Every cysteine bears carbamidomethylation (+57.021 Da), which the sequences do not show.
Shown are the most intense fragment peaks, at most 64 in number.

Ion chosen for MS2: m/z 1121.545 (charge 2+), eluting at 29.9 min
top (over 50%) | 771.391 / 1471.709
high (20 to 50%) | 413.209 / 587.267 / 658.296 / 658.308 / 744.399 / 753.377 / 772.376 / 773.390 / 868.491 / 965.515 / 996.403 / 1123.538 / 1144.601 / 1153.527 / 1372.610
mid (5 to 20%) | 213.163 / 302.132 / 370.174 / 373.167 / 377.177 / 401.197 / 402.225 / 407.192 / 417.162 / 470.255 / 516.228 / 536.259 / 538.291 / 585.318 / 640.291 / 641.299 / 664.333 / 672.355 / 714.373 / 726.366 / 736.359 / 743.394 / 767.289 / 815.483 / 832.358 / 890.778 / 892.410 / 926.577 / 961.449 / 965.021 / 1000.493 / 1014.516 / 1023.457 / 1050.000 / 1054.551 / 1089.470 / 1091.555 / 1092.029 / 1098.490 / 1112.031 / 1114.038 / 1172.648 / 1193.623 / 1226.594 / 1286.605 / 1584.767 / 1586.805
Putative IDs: {"VGETEAALPDDFEPQGALAPSK": "90%"}
Modifications: none | Calculated monoisotopic mass: 2241.0801 Da | Organism: Mus musculus | Order taken from the database: V1-E5, P9-D11, F12-E13, P14-K22
Explained peaks: 302.132 is int. TEA, 417.162 is int. GETE, 516.228 is b5, 587.267 is b6, 640.291 is b7-H2O, 658.308 is b7, 736.359 is y14 2+, 743.394 is a8, 753.377 is b8-H2O, 771.391 is b8, 868.491 is y9, 1098.490 is b11, 1144.601 is y11, 1471.709 is y14

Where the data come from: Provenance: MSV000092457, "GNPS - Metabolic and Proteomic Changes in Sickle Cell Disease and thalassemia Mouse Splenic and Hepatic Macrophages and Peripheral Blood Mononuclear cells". Origin (species): Mus musculus. Sample details: material: spleen macrophages; health: beta-thalassemia; genotype: Hbbth3/+ (heterozygous beta1/beta2 globin deletion). The enzyme used for digestion was trypsin. Which instrument? timsTOF Pro 2.